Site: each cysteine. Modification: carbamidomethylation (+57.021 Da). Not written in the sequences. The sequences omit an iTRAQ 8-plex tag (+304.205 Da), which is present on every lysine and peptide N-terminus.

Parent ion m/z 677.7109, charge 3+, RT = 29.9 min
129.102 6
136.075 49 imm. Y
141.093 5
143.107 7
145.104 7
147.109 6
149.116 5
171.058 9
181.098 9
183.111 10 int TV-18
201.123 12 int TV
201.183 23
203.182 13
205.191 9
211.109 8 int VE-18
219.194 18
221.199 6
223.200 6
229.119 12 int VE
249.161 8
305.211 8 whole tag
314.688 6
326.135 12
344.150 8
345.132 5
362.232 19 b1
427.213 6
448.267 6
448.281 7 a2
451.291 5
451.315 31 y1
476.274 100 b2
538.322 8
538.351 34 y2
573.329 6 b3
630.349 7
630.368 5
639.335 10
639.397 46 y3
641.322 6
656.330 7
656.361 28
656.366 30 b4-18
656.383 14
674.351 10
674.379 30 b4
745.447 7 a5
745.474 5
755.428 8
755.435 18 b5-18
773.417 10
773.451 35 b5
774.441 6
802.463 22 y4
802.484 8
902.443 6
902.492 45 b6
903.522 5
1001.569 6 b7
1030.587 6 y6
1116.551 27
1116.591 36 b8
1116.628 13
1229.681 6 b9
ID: GNPTVEVDLYTSK
Est. probability: 0.99
Could also be: none in contention
Modified residues: only the fixed ones; Calculated monoisotopic mass: 2030.1145 Da; Precursor mass error: -1.8 ppm; Share of listed intensity explained: 62%; Bonds covered: 12 of 12; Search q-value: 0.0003; Protein match: phosphopyruvate hydratase (ENO1, A0ABI8AHC4); Taxon: Felis catus; Measured neutral mass: 2030.111 Da; Residues whose order the peaks leave open: none

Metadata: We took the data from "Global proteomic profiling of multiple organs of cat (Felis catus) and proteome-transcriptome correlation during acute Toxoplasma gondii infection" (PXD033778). Material from Felis catus was analysed. Sample conditions: time: 7 days post-infection. Digestion enzyme: trypsin. These spectra were measured on TripleTOF 5600.